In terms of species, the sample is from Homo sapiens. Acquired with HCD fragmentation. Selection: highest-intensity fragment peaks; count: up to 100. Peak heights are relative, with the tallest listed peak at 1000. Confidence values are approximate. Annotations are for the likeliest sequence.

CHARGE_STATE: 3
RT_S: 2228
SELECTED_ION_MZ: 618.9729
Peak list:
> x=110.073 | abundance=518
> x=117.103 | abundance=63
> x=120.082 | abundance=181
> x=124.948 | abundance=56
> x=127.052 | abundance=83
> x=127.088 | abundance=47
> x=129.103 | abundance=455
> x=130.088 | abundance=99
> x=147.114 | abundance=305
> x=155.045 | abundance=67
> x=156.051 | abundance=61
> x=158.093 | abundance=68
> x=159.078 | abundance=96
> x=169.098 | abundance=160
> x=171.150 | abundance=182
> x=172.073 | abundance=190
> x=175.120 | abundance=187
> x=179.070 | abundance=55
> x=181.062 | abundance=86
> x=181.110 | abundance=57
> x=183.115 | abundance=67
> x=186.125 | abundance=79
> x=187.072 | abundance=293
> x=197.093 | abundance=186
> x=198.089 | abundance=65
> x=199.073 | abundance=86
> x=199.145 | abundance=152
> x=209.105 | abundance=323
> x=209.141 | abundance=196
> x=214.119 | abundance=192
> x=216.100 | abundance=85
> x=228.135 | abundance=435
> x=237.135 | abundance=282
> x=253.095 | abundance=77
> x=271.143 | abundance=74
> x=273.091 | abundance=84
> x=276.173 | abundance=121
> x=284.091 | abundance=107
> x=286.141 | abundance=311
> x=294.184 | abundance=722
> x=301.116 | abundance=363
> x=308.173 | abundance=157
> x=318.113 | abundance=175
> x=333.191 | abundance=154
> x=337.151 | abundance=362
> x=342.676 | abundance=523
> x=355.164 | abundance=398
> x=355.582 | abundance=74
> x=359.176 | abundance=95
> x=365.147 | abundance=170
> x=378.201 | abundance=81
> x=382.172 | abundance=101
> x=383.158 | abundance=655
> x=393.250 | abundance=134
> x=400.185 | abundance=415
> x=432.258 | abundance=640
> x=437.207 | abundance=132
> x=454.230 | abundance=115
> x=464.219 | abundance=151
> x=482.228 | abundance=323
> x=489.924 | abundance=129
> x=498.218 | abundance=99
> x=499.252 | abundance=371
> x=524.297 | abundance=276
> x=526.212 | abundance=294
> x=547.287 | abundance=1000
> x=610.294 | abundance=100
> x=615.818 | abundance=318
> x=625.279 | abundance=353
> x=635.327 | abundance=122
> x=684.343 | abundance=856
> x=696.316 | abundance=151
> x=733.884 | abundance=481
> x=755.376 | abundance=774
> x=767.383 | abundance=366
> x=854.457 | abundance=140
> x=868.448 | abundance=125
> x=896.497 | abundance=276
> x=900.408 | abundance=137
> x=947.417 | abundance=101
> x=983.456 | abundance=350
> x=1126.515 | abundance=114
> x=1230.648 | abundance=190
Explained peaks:
imm(H)	110.07
imm(F)	120.08
y1-NH3	158.09
a2	159.08
y1	175.12
int(AH-CO)	181.11
b2	187.07
int(AH)	209.11
int(HV-CO)	209.14
int(VAG)	228.14
int(HV)	237.14
int(HD)	253.10
int(AHV)	308.17
b3	318.11
y3	333.19
y6++	342.68
y7++	378.20
y4	432.26
a5	498.22
b5	526.21
y5	547.29
y12++	615.82
b6	625.28
y6	684.34
b7	696.32
y14++	733.88
y7	755.38
y8	854.46
b9	900.41
b10-H2O	983.46
Top candidate: DAMAHVAGFTVAHDVSAR, confident, 99%
Mods: none | Neutral mass: 1853.897 Da
Apparently also in the isolation window: VNGEVVQSGNTNQMVFK (3+), giving y1 147.11, b2 214.12, b3 271.14, y2 294.18, y3 393.25, b4 400.19, b5 499.25